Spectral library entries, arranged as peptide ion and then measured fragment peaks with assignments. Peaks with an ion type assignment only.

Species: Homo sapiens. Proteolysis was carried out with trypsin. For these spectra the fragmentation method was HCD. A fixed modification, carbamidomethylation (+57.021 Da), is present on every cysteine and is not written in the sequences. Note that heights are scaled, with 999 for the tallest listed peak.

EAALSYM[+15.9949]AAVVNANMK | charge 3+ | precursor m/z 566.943
129.10 = 224 y(1)-H2O+;
130.09 = 82 y(1)-NH3+;
136.08 = 249 imm Y;
147.11 = 142 y(1)+;
173.09 = 122 a(2)+;
173.13 = 71 internal LS-CO;
183.08 = 82 b(2)-H2O+;
186.09 = 229 internal NA;
201.12 = 72 internal LS;
219.08 = 106 internal M[+15.9949]A;
256.16 = 78 internal AAL;
272.12 = 74 b(3)+;
278.15 = 124 y(2)+;
290.11 = 90 internal M[+15.9949]AA;
300.13 = 116 internal NAN;
311.10 = 72 internal YM[+15.9949];
367.20 = 271 b(4)-H2O+;
375.17 = 111 y(3)-NH3+;
382.14 = 77 internal YM[+15.9949]A;
392.19 = 130 y(3)+;
398.14 = 249 internal SYM[+15.9949];
431.17 = 72 internal NANM;
454.22 = 79 b(5)-H2O+;
463.23 = 271 y(4)+;
469.17 = 113 internal SYM[+15.9949]A;
560.25 = 130 y(5)-NH3+;
577.27 = 757 y(5)+;
617.29 = 86 b(6)-H2O+;
676.34 = 999 y(6)+;
764.33 = 125 b(7)-H2O+;
775.41 = 606 y(7)+;
846.44 = 116 y(8)+;
917.49 = 131 y(9)+
Reliability: confident, 99%

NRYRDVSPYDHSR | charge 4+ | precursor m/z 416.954
110.07 = 175 imm H;
136.08 = 25 imm Y;
175.12 = 75 y(1)+;
191.10 = 47 y(3)-H2O++;
200.11 = 258 y(3)++;
225.10 = 24 internal HS;
245.13 = 17 y(2)-NH3+;
248.62 = 21 y(4)-H2O++;
253.09 = 14 internal DH;
254.12 = 14 b(2)-NH3+;
257.62 = 59 y(4)++;
262.15 = 324 y(2)+;
295.66 = 12 b(4)++;
344.66 = 13 b(5)-NH3++;
353.18 = 205 b(5)++;
376.15 = 28 internal PYD;
381.20 = 27 y(3)-H2O+;
382.18 = 12 y(3)-NH3+;
387.68 = 123 y(6)++;
399.21 = 423 y(3)+;
402.71 = 94 b(6)++;
412.45 = 293 p-H2O++++;
412.70 = 479 p-NH3++++;
437.22 = 140 b(7)-H2O++;
437.72 = 150 b(7)-H2O++ isotope;
446.23 = 999 b(7)++;
496.23 = 21 y(4)-H2O+;
514.24 = 270 y(4)+;
576.28 = 78 b(9)++;
576.79 = 88 b(9)++ isotope;
633.80 = 390 b(10)++;
659.29 = 16 y(5)-H2O+;
677.30 = 63 y(5)+;
688.31 = 24 b(5)-NH3+;
874.42 = 24 b(7)-NH3+
Reliability: confident, 99%

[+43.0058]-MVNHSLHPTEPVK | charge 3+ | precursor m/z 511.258
110.07 = 936 imm H;
129.10 = 999 y(1)-H2O+;
130.09 = 738 y(1)-NH3+;
147.11 = 828 y(1)+;
169.13 = 364 internal PV-CO;
181.10 = 189 internal PT-H2O;
197.13 = 180 internal PV;
199.11 = 136 internal PT;
201.12 = 53 internal SL;
225.10 = 201 internal HS;
227.10 = 138 internal EP;
246.18 = 130 y(2)+;
310.14 = 212 internal PTE-H2O;
328.15 = 190 internal PTE;
335.69 = 160 y(6)++;
338.18 = 146 internal HSL;
343.23 = 791 y(3)+;
425.21 = 133 internal PTEP;
454.27 = 152 y(4)-H2O+;
475.25 = 75 internal HSLH;
573.32 = 172 y(5)+;
670.38 = 639 y(6)+;
725.34 = 133 b(6)+;
807.44 = 74 y(7)+;
862.39 = 129 b(7)+;
1007.56 = 63 y(9)+
Reliability: fairly confident, 90%